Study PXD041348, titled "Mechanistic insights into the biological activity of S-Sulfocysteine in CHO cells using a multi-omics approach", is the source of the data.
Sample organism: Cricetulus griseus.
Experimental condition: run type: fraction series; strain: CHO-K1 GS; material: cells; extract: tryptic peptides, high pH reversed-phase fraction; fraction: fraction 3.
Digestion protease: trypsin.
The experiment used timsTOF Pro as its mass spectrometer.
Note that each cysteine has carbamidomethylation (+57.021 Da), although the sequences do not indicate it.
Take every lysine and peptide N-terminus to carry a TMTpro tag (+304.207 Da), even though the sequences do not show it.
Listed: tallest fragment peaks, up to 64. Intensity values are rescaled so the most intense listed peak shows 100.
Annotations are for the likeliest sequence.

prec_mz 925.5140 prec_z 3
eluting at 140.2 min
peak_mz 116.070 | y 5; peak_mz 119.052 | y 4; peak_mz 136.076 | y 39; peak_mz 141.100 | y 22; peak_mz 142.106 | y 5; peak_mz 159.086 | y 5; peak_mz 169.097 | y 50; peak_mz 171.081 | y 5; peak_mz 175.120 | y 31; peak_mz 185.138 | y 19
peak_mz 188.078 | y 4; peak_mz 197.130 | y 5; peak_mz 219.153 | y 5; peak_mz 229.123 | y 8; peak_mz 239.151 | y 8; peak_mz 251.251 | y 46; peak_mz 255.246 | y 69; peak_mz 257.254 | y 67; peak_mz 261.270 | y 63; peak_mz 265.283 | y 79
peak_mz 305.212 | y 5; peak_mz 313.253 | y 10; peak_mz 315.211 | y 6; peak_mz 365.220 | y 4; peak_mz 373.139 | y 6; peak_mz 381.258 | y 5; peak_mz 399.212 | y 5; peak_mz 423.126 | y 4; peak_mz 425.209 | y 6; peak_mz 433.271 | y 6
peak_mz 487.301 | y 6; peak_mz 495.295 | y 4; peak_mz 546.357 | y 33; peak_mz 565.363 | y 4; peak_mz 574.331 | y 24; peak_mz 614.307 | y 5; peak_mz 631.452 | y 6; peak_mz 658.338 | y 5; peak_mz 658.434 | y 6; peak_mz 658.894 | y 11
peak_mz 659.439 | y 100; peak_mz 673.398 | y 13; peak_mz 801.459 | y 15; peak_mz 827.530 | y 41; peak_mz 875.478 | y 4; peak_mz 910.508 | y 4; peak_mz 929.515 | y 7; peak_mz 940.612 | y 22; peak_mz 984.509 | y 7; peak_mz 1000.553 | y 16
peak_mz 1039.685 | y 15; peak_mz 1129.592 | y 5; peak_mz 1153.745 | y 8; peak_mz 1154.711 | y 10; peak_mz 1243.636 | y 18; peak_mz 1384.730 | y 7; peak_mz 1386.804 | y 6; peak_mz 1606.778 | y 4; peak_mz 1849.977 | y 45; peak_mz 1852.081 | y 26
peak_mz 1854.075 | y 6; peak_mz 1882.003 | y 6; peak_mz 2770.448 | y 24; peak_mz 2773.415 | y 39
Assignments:
- 136.076: immonium Y
- 175.120: y1
- 305.212: cleaved tag
- 433.271: b1
- 487.301: y4
- 495.295: int(PALVN)
- 546.357: b2
- 574.331: y5
- 631.452: a3
- 659.439: b3
- 673.398: y6
- 801.459: y7
- 827.530: b5
- 929.515: y8
- 940.612: b6
- 1000.553: y9
- 1039.685: b7
- 1129.592: y10
- 1243.636: y12
- 1386.804: b10-NH3
Best candidate: QLIPALVNYSQGGEAQQVSQAIR - firm, 99%
Chemical formula: C115[13C]7H201N33[15N]2O38
Calculated monoisotopic mass: 2773.5047 Da
Cleavages seen: 15 of 22
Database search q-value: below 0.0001
Source protein: Vacuolar protein sorting-associated protein 18 homolog (Vps18, G3ICK2)
Residues: 625-647
Measured neutral mass: 2773.520 Da
Order not shown by the fragments: P4-A5, N8-Q11, Q20-I22